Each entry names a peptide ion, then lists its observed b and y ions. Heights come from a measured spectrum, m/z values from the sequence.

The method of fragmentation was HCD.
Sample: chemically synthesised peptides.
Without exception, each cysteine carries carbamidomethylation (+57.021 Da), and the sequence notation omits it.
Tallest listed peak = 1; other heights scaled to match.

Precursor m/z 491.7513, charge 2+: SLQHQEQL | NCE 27
132.102 (0.61) y1,
201.123 (0.47) b2,
260.160 (0.28) y2,
362.175 (0.42) b6^2,
426.204 (0.56) b7^2,
466.241 (0.14) b4,
594.299 (0.17) b5,
723.342 (1.00) b6,
782.379 (0.29) y6,
851.401 (0.89) b7

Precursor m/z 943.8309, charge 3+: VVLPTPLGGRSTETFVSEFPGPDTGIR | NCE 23
175.119 (0.02) y1,
199.144 (0.37) b2,
312.228 (0.15) b3,
406.717 (0.28) y8^2,
446.272 (0.07) y4,
480.251 (0.11) y9^2,
510.329 (0.03) b5,
637.822 (0.01) y12^2,
658.352 (0.05) y6,
715.373 (0.09) y7,
778.428 (0.07) b15^2,
812.426 (1.00) y8,
827.962 (0.10) b16^2,
871.478 (0.03) b17^2,
935.999 (0.06) b18^2,
959.495 (0.22) y9,
1009.533 (0.09) b19^2,
1027.003 (0.01) y19^2,
1055.514 (0.03) y20^2,
1088.537 (0.07) y10,
1160.582 (0.21) y22^2,
1175.569 (0.18) y11,
1211.106 (0.05) y23^2,
1259.632 (0.67) y24^2,
1274.638 (0.04) y12,
1316.174 (0.07) y25^2,
1421.706 (0.01) y13,
1555.848 (0.02) b15,
1654.916 (0.02) b16,
1870.991 (0.01) b18

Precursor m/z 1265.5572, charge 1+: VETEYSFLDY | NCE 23
330.166 (0.03) b3,
410.192 (0.04) y3,
459.209 (0.08) b4,
557.261 (0.05) y4,
622.272 (0.36) b5,
644.293 (0.19) y5,
709.304 (0.31) b6,
807.356 (0.29) y6,
856.372 (0.74) b7,
936.399 (0.08) y7,
969.456 (0.97) b8,
1037.446 (0.18) y8,
1084.483 (1.00) b9

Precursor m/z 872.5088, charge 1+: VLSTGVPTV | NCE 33
213.160 (0.11) b2,
219.134 (0.20) y2,
300.192 (0.06) b3,
316.187 (1.00) y3,
415.255 (0.04) y4,
458.261 (0.29) b5,
557.329 (0.06) b6

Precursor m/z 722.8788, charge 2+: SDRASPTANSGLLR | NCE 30
175.119 (0.21) y1,
203.066 (0.02) b2,
359.167 (0.12) b3,
430.204 (0.03) b4,
464.764 (0.03) y9^2,
517.237 (0.04) b5,
522.739 (0.02) b11^2,
621.849 (1.00) y12^2,
659.383 (0.03) y6,
715.337 (0.04) b7,
730.421 (0.03) y7,
786.374 (0.01) b8,
831.468 (0.03) y8,
900.417 (0.01) b9,
928.521 (0.24) y9,
1015.553 (0.09) y10,
1044.470 (0.07) b11,
1086.590 (0.13) y11,
1157.555 (0.07) b12,
1270.639 (0.09) b13

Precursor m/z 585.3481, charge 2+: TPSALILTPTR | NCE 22
199.108 (0.24) b2,
286.140 (0.07) b3,
357.177 (0.30) b4,
373.219 (0.36) y3,
407.263 (0.03) y7^2,
470.261 (0.54) b5,
474.267 (0.78) y4,
486.298 (0.07) y9^2,
534.824 (0.46) y10^2,
583.345 (0.53) b6,
587.351 (1.00) y5,
696.429 (0.31) b7,
700.435 (0.76) y6,
797.477 (0.09) b8,
813.519 (0.35) y7,
884.556 (0.12) y8,
971.588 (0.23) y9

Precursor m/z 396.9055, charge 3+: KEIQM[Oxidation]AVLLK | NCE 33
147.113 (1.00) y1,
250.147 (0.15) b4^2,
258.145 (0.14) b2,
260.197 (0.63) y2,
323.665 (0.19) b5^2,
371.229 (0.34) b3,
373.281 (0.51) y3,
472.349 (0.30) y4,
499.287 (0.35) b4,
543.386 (0.31) y5,
646.323 (0.11) b5,
690.422 (0.04) y6,
717.360 (0.07) b6,
816.428 (0.03) b7

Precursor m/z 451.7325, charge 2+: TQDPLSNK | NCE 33
147.113 (0.12) y1,
230.114 (0.33) b2,
261.156 (0.17) y2,
279.666 (0.12) y5^2,
345.140 (0.14) b3,
348.188 (0.43) y3,
401.209 (0.01) y7^2,
461.272 (0.12) y4,
558.325 (1.00) y5,
673.352 (0.41) y6,
801.410 (0.03) y7